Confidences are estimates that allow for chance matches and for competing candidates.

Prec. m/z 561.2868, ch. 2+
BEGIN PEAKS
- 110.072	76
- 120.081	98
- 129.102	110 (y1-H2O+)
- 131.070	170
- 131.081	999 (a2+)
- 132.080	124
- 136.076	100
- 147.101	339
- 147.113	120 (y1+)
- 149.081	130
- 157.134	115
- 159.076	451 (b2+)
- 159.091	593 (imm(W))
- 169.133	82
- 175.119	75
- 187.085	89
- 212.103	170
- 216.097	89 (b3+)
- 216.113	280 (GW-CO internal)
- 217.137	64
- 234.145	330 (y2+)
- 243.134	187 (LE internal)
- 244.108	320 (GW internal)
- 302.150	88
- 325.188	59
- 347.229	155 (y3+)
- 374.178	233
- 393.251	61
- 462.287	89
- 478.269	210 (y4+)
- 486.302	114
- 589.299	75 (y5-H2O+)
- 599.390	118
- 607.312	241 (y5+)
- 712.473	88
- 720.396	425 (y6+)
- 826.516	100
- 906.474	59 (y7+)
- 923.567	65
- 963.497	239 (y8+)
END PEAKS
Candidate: SAGWLEMLSK (0.99)
Modified residues: none; Monoisotopic mass: 1120.5587 Da; Share of listed intensity explained: 65%; Bond coverage: 8 of 9; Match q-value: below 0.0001; Organism: Chlamydomonas reinhardtii; Order not shown by the fragments: S1-A2

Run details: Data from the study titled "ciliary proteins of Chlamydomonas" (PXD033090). Sample organism: Chlamydomonas reinhardtii. Sample conditions: strain: 21gr (CC-1690, mt+); genotype: wild type; material: cilia. The protease used was trypsin. These are HCD spectra acquired on Q Exactive HF.